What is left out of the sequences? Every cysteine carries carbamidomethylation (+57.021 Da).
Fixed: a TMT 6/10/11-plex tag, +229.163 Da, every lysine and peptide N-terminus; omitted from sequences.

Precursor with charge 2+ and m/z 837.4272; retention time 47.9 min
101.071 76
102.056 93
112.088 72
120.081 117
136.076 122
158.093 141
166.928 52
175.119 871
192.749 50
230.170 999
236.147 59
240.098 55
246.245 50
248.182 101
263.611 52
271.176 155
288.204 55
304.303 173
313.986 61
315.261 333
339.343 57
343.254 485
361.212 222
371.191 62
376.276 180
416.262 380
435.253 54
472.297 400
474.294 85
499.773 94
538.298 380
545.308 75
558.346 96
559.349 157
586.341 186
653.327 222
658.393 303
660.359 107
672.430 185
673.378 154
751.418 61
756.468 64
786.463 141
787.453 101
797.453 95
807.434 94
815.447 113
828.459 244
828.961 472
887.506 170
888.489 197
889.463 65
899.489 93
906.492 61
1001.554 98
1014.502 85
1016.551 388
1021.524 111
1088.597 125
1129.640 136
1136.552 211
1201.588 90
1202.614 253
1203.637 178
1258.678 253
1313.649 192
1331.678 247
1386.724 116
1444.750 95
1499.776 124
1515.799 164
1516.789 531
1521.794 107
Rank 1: MLGEFVDDYTVR
Confidence: near certain, 99%
Close rivals: none found
Formula: C72[13C]4H117N16[15N]O23S
Precursor error: +3.9 ppm
Cleavages seen: 8 of 11
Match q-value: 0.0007
Precursor neutral mass: 1672.840 Da
Termini: one end was not made by the enzyme
Order taken from the database: G3-E4, Y9-V11
Peaks accounted for: imm(E) = 102.056; imm(R-NH3) = 112.088; imm(F) = 120.081; imm(Y) = 136.076; y1-NH3 = 158.093; y1 = 175.119; intact tag = 230.170; b1 = 361.212; b2 = 474.294; y4 = 538.298; y5 = 653.327; b4 = 660.359; b5 = 807.434; b6-H2O = 888.489; b6 = 906.492; y8 = 1014.502; b7 = 1021.524; b8 = 1136.552; y11 = 1313.649

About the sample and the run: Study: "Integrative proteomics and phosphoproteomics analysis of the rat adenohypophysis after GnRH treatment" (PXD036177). Derived from Rattus norvegicus. Experimental condition: material: adenohypophysis; multiplexed conditions: negative control and GnRH (gonadorelin) treated. Protease: trypsin. Setup: Q Exactive HF, HCD.